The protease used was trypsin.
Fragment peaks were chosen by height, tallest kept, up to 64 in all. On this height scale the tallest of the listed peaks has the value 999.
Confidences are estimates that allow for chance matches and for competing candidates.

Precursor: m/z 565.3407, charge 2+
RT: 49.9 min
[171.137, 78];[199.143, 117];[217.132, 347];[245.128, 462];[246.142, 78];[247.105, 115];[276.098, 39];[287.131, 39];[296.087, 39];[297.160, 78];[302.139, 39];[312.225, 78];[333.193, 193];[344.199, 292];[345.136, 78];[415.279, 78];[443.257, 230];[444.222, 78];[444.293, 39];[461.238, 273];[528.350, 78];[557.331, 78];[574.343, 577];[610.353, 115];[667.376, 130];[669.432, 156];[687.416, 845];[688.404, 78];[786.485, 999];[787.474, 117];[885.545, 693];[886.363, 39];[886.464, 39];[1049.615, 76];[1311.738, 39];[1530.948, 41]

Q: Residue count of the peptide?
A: Its length is 10 residues.

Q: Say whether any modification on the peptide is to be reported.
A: No, there is none to report.

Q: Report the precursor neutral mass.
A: The neutral mass is 1128.667 Da, from (m/z − 1.00728) × 2.

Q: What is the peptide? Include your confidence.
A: MLVVLLQGTR 99%

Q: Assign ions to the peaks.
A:
- int VV, 199.143
- a2, 217.132
- b2, 245.128
- int QGT, 287.131
- int LVV, 312.225
- y3, 333.193
- b3, 344.199
- b4, 443.257
- y4-NH3, 444.222
- y4, 461.238
- y5, 574.343
- b6, 669.432
- y6, 687.416
- y7, 786.485
- y8, 885.545

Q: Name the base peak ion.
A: m/z 786.485 corresponds to y7, i.e. the last 7 residues (VLLQGTR), charge 1+.